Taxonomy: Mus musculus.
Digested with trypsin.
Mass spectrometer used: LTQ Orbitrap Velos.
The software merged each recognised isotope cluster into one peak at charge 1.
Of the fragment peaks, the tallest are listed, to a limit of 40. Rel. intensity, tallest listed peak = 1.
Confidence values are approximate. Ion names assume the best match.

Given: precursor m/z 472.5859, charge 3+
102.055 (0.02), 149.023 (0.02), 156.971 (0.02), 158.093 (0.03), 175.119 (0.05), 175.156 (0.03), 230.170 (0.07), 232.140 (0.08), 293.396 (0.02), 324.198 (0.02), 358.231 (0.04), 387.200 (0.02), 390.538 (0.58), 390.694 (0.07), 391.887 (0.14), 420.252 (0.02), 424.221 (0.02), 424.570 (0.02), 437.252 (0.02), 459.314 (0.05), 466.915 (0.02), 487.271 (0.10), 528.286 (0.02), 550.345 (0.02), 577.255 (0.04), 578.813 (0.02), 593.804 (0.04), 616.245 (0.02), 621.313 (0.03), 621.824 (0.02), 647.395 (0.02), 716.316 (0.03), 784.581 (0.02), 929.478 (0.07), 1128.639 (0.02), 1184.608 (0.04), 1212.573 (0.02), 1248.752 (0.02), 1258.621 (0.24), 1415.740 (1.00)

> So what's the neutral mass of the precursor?
1414.736 Da, i.e. (m/z − 1.00728) × 3.

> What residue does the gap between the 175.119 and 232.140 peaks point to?
Between the peaks lies a gap of 57.021, matching glycine (G), for which the residue mass is 57.021.

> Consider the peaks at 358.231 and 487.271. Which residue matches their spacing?
The residue matching the gap of 129.040 is glutamate (E), residue mass 129.043.

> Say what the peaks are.
102.055 is imm E, 158.093 is y_1-NH3, 175.119 is y_1, 230.170 is whole tag, 232.140 is y_2, 358.231 is b_1, 420.252 is b_5++, 466.915 is precursor-NH3+++, 487.271 is b_2, 528.286 is b_7++, 577.255 is y_5, 621.313 is b_9++, 929.478 is y_8, 1184.608 is b_8, 1415.740 is precursor

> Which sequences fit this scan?
1) [TMT6plex]-QEPVRSEEGR: 99%